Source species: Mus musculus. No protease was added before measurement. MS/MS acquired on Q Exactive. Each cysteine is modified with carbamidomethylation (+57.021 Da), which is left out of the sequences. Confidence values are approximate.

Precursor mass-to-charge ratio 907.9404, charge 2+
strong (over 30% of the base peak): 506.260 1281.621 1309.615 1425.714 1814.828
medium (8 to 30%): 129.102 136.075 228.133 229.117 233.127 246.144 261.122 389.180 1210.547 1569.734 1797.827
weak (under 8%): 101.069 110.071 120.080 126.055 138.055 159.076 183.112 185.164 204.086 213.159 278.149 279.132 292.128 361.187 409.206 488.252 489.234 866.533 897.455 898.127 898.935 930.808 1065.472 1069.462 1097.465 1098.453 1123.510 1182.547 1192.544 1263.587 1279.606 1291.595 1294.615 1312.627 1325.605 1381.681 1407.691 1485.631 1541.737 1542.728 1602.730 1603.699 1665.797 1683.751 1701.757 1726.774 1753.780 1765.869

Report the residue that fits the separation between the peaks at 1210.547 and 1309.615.
The two peaks differ by 99.068; this matches valine (V), residue mass 99.068.

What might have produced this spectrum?
IVGGYTCRESSVPYQV, 0.99

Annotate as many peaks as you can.
m/z 101.069: Imm-Q
m/z 136.075: Imm-Y
m/z 185.164: a2
m/z 213.159: b2
m/z 228.133: y2-H2O
m/z 229.117: y2-NH3
m/z 246.144: y2
m/z 389.180: internal PYQ
m/z 409.206: y3
m/z 488.252: y4-H2O
m/z 489.234: y4-NH3
m/z 506.260: y4
m/z 898.935: parent-H2O 2+
m/z 1123.510: b10
m/z 1182.547: a11
m/z 1192.544: b11-H2O
m/z 1210.547: b11
m/z 1281.621: a12
m/z 1291.595: b12-H2O
m/z 1309.615: b12
m/z 1325.605: y11
m/z 1541.737: a14
m/z 1542.728: a14 isotope
m/z 1569.734: b14
m/z 1602.730: y14

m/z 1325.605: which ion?
m/z 1325.605 = y11; the last 11 residues (TCRESSVPYQV), charge 1+.

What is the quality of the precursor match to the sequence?
Calc. m/z 907.9407, error -0.4 ppm.